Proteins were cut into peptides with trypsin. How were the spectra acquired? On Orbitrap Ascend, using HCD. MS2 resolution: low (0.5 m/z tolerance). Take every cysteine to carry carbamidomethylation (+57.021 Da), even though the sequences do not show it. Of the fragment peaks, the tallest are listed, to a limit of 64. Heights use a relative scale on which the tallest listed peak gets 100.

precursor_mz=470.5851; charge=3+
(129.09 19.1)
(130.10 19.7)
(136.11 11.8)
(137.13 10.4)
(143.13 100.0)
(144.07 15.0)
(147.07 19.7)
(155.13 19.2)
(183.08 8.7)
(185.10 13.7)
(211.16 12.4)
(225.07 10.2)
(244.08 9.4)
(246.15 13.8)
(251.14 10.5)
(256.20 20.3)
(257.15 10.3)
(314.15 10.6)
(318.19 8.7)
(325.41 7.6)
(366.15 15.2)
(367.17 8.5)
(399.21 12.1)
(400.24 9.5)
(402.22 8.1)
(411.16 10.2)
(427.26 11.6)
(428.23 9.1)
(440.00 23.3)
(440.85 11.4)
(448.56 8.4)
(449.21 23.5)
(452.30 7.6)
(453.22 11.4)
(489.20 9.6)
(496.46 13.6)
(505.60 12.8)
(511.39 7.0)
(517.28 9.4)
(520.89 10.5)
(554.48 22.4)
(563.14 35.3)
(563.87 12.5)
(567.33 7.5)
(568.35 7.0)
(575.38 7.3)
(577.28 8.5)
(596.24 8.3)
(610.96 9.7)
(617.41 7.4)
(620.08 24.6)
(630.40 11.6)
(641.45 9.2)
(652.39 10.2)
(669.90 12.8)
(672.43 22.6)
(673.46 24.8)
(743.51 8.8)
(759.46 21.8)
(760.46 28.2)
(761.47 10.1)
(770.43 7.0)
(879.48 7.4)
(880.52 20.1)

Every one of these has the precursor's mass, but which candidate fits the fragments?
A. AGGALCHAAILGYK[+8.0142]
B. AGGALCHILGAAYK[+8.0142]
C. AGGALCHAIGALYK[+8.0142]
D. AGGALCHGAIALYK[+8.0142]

The answer is B. The counts of b and y ions that match are 12 for A, 14 for B, 12 for C and 11 for D.

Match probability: 99%
Fragment annotation: 880.52 y8; 155.13 y1; 129.09 b2; 669.90 y13²⁺; 136.11 Imm-Y; 630.40 y6; 520.89 y9²⁺; 517.28 y5; 641.45 y12²⁺; 743.51 y7; 318.19 y2; 577.28 y10²⁺; 325.41 b7-H2O²⁺; 511.39 b11²⁺